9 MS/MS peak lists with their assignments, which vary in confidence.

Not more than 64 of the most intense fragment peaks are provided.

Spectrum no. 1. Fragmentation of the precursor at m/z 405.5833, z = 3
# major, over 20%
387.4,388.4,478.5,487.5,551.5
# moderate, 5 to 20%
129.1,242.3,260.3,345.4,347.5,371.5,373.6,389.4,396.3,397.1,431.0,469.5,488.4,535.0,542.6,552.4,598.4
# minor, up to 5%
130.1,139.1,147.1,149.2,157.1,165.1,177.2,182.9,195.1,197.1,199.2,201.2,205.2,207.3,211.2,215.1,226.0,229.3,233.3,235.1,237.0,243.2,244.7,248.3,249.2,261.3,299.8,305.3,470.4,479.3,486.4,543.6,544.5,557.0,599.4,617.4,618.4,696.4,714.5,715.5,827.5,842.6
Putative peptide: IKLDKEVELK - secure
Modified residues: none; Calculated monoisotopic mass: 1213.7282 Da; Bonds covered: 7 of 9; Protein: ATP-dependent zinc metalloprotease FtsH 4 (ftsH4, P73437); Residues: 362-371; Observed mass: 1213.728 Da; Stretches of unproven order: E6-E8
Ions assigned: y1 = 147.1 | y2 = 260.3 | y5 = 617.4 | y6^2+ = 373.6 | y7^2+ = 431.0 | y8^2+ = 487.5 | y9^2+ = 551.5 | b5 = 598.4 | b5^2+ = 299.8 | b9^2+ = 535.0 | y7-18 = 842.6 | b8^2+ or y8-18^2+ = 478.5 | y5 13C = 618.4

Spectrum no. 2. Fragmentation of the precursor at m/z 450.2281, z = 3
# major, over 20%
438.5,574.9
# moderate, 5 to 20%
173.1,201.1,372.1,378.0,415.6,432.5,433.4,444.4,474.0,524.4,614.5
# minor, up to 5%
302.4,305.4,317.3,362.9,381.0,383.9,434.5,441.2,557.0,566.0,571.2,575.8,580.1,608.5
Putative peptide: SLTTADQAEKER - probable
Modified residues: none; Calculated monoisotopic mass: 1347.6630 Da; Bonds covered: 6 of 11; Protein: NADH dehydrogenase (ndh, P74614); Residues: 187-198; Observed mass: 1347.662 Da; Stretches of unproven order: S1-L2, Q7-E9, K10-R12
Ions assigned: y3 = 432.5 | y6^2+ = 381.0 | y7^2+ = 438.5 | y8^2+ = 474.0 | y9^2+ = 524.4 | y10^2+ = 574.9 | b2 = 201.1 | y5-18 = 614.5 | y10-18^2+ = 566.0 | a2 = 173.1 | y10-18^3+ or y10-17^3+ = 378.0 | prec-18^3+ = 444.4

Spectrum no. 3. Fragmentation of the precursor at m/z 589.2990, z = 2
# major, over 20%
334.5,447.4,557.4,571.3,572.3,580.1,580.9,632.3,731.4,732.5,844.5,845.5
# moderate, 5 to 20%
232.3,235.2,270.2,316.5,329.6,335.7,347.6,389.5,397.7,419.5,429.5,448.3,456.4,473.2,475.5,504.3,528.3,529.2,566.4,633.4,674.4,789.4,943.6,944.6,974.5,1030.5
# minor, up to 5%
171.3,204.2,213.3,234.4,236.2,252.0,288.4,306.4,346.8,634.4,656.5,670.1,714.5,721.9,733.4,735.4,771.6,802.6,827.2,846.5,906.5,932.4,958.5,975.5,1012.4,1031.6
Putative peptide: M[+15.9949]SVIVQDGQGK - secure
Modified residues: oxidation on M1; Calculated monoisotopic mass: 1176.5809 Da; Bonds covered: 10 of 10; Protein: Cation-transporting ATPase E1-E2 ATPase (sll0672, Q59999); Residues: 477-487; Observed mass: 1176.583 Da; Stretches of unproven order: none
Ions assigned: y2 = 204.2 | y5 = 504.3 | y6 = 632.3 | y7 = 731.4 | y8 = 844.5 | y9 = 943.6 | y10 = 1030.5 | b2 = 235.2 | b4 = 447.4 | b6 = 674.4 | b7 = 789.4 | b8 = 846.5 | b9 = 974.5 | b10 = 1031.6 | y7-17 = 714.5 | b5-18 = 528.3 | b6-18 = 656.5 | b7-18 = 771.6 | prec-18^2+ = 580.1 | b4 13C = 448.3 | y6 13C = 633.4 | y7 13C = 732.5 | y8 13C = 845.5 | b9 13C = 975.5

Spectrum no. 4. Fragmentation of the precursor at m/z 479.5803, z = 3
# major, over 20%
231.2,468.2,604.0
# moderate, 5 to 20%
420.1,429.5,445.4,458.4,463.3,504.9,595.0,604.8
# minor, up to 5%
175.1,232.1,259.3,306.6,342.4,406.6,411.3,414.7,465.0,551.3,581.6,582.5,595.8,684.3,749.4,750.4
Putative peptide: KEEAPEKPVPTPD - probable
Modified residues: none; Calculated monoisotopic mass: 1435.7195 Da; Bonds covered: 3 of 12; Protein: High-affinity Na(+)/H(+) antiporter NhaS3 (nhaS3, Q55190); Residues: 449-461; Observed mass: 1435.719 Da; Stretches of unproven order: K1-A4, P5-V9, P10-T11, P12-D13
Ions assigned: y2 = 231.2 | y4 = 429.5 | b4 = 458.4 | b9^2+ = 504.9 | b11^2+ = 604.0 | y4-18 = 411.3 | b11-18^2+ = 595.0

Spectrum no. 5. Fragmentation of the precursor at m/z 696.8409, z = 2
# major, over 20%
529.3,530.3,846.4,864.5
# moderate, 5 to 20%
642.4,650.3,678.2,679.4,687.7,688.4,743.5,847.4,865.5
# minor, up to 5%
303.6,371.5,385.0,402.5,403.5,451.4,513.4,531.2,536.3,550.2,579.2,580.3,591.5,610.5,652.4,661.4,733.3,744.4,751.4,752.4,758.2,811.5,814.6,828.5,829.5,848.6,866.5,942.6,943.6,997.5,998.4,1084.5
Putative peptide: ASYEQATIPEQR - secure
Modified residues: none; Calculated monoisotopic mass: 1391.6681 Da; Bonds covered: 5 of 11; Protein: Slr0818 protein (slr0818, P74054); Residues: 242-253; Observed mass: 1391.667 Da; Stretches of unproven order: S2-Q5, P9-R12
Ions assigned: y4 = 529.3 | y5 = 642.4 | y6 = 743.5 | y7 = 814.6 | y11^2+ = 661.4 | b5 = 579.2 | b6 = 650.3 | b7 = 751.4 | b8 = 864.5 | y11-18^2+ = 652.4 | b7-18 = 733.3 | b8-18 = 846.4 | prec-18^2+ = 687.7 | y4 13C = 530.3 | y6 13C = 744.4 | b7 13C = 752.4 | b8 13C = 865.5

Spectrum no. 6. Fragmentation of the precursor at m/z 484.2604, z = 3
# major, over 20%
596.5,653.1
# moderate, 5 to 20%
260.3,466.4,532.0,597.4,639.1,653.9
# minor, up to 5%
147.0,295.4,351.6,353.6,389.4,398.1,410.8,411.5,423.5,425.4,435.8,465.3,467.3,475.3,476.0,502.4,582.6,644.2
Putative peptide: M[+15.9949]KLLFDENLSPK - outside chance
Observed mass: 1449.759 Da
Ions assigned: y1 = 147.0 | y8^2+ = 475.3 | y9^2+ = 532.0 | y8-18^2+ = 466.4

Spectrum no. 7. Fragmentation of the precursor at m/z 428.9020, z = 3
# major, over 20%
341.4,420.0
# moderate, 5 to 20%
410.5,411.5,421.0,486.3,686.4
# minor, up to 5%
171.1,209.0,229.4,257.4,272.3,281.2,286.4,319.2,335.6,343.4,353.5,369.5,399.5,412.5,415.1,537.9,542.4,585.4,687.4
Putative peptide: IGDGLILDANQR - probable
Modified residues: none; Calculated monoisotopic mass: 1283.6834 Da; Bonds covered: 3 of 11; Protein: Sensory transduction histidine kinase (slr0311, Q55918); Residues: 340-351; Observed mass: 1283.684 Da; Stretches of unproven order: I1-G2, D3-G4, D8-R12
Ions assigned: b2 = 171.1 | b4 = 343.4 | b7^2+ = 341.4 | y5-18 = 585.4

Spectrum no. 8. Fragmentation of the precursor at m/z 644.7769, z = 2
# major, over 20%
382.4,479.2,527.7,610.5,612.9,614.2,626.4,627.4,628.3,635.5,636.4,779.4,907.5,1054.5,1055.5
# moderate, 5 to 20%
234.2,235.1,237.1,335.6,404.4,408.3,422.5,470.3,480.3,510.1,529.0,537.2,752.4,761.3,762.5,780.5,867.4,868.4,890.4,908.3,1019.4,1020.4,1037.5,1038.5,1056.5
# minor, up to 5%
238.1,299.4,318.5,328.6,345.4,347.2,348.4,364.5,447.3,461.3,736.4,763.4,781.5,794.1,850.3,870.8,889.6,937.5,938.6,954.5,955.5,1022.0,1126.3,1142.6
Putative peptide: SM[+15.9949]FQQNDSTSK - secure
Modified residues: oxidation on M2; Calculated monoisotopic mass: 1287.5401 Da; Bonds covered: 8 of 10; Protein: Slr0226 protein (slr0226, Q55698); Residues: 46-56; Observed mass: 1287.539 Da; Stretches of unproven order: S1-M2, Q5-N6
Ions assigned: y2 = 234.2 | y4 = 422.5 | y5 = 537.2 | y7 = 779.4 | y8 = 907.5 | y9 = 1054.5 | y9^2+ = 527.7 | b2 = 235.1 | b3 = 382.4 | b4 = 510.1 | b6 = 752.4 | b7 = 867.4 | b8 = 954.5 | b10 = 1142.6 | y4-18 = 404.4 | y7-18 = 761.3 | y7-17 = 762.5 | y8-18 = 889.6 | y8-17 = 890.4 | b7-17 = 850.3 | b8-17 = 937.5 | b9-18 or y9-17 = 1037.5 | prec-18^2+ = 635.5 | y7-17 13C = 763.4 | y7 13C = 780.5 | b7 13C = 868.4 | y8 13C = 908.3 | b8-17 13C = 938.6

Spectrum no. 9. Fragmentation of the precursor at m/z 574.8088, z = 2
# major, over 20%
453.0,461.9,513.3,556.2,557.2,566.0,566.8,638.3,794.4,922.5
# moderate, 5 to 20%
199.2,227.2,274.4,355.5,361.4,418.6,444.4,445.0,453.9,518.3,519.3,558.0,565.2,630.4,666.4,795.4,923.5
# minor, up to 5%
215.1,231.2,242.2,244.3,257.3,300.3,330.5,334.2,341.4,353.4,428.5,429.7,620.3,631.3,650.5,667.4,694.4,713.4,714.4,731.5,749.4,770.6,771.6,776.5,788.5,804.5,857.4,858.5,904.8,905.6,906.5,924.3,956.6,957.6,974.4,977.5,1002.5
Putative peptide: LIQQM[+15.9949]TGSVR - secure
Modified residues: oxidation on M5; Calculated monoisotopic mass: 1147.6019 Da; Bonds covered: 9 of 9; Protein: Malonyl CoA-acyl carrier protein transacylase (fabD, P73242); Residues: 234-243; Observed mass: 1147.603 Da; Stretches of unproven order: none
Ions assigned: y2 = 274.4 | y3 = 361.4 | y4 = 418.6 | y5 = 519.3 | y6 = 666.4 | y7 = 794.4 | y8 = 922.5 | y8^2+ = 461.9 | y9^2+ = 518.3 | b2 = 227.2 | b3 = 355.5 | b5 = 630.4 | b6 = 731.5 | b7 = 788.5 | b9 = 974.4 | y2-17 = 257.3 | y7-18 = 776.5 | y8-18^2+ = 453.0 | b6-18 = 713.4 | b7-18 = 770.6 | b8-18 = 857.4 | b8-17 = 858.5 | b9-18 = 956.6 | a2 = 199.2 | prec-18^2+ = 566.0 | b5 13C = 631.3 | y6 13C = 667.4 | b7-18 13C = 771.6 | y7 13C = 795.4 | y8 13C = 923.5

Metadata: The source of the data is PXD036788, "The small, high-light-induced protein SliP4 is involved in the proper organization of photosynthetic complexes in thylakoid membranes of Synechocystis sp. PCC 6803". Species: Synechocystis sp. PCC 6803. enzyme=trypsin. Instrument | LTQ Orbitrap Velos. Low-resolution MS/MS; allow 0.5 m/z on fragment masses.